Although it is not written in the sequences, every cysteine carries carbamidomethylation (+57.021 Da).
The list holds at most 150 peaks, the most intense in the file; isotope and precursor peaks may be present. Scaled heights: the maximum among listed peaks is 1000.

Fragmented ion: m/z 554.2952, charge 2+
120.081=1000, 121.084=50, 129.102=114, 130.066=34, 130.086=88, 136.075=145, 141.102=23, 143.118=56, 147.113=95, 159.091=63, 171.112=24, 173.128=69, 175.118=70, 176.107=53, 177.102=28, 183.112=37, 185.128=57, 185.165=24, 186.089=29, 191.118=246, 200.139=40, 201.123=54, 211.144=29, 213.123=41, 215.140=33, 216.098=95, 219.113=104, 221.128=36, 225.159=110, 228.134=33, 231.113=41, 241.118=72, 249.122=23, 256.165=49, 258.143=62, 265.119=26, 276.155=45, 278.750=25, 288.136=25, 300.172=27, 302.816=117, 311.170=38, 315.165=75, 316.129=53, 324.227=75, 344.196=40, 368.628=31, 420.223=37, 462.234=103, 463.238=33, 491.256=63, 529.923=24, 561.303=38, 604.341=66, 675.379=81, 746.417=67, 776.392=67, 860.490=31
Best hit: FAISQVWEK (prob. 99%)
Formula: C53H78N12O14
Calculated mass: 1106.5760 Da
Precursor error: -0.2 ppm
Intensity explained: 61%
Cleavages seen: 6 of 8
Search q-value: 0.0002
Source protein: Formate--tetrahydrofolate ligase (fhs, B4ET09)
Species: Proteus mirabilis
Precursor neutral mass: 1106.576 Da
Marked peaks:
147.113  y1+
276.155  y2+
462.234  y3+
561.303  y4+
776.392  y6+
219.113  b2+
129.102  y1-H2O+
130.086  y1-NH3+
258.143  y2-H2O+
191.118  a2+
173.128  int(IS-CO)
183.112  int(IS-H2O)
185.128  int(AI)
200.139  int(QV-CO)
201.123  int(IS)
216.098  int(SQ)
228.134  int(QV)
288.136  int(WE-CO)
315.165  int(SQV)
316.129  int(WE)
120.081  immonium F
159.091  immonium W
121.084  immonium F isotope
463.238  y3+ isotope
Likely interfering peptide: FTLAALASTGR/2 at m/z 554.31, with y1+ 175.118, b2+ 249.122, y4+ 420.223, y5+ 491.256, y6+ 604.341, y7+ 675.379, y8+ 746.417

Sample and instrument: The study's record names Candida albicans and Proteus mirabilis HI4320. The sample: strain: HI4320; medium: KBM cell culture medium; treatment: none (unconditioned medium); time: 5 h. Digest: trypsin. Which instrument? Q Exactive HF.